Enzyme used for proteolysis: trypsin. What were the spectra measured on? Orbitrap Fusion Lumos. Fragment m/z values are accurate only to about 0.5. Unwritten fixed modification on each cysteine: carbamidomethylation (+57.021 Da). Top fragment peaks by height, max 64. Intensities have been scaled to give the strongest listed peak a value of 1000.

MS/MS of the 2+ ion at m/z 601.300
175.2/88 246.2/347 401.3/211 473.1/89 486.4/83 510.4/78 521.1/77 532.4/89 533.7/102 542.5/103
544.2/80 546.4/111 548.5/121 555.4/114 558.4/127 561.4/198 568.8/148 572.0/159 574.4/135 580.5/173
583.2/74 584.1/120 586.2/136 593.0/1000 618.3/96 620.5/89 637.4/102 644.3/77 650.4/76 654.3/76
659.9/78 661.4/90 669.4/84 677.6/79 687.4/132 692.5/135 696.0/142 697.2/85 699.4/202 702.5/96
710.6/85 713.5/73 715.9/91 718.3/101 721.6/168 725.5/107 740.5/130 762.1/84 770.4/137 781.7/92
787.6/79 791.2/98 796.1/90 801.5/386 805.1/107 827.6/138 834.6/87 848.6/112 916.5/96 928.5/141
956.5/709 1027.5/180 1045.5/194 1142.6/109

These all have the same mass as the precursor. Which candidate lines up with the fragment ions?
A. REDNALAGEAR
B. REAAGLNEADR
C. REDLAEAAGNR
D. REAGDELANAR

Candidate A, REDNALAGEAR. b and y ion matches: 13 for A, 4 for B, 6 for C and 7 for D.

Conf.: 99%
Annotation: [(175.2, "y1"), (246.2, "y2"), (687.4, "y7"), (801.5, "y8"), (916.5, "y9"), (1045.5, "y10"), (401.3, "b3"), (586.2, "b5"), (699.4, "b6"), (770.4, "b7"), (827.6, "b8"), (956.5, "b9"), (1027.5, "b10"), (669.4, "y7-H2O"), (558.4, "a5"), (928.5, "a9")]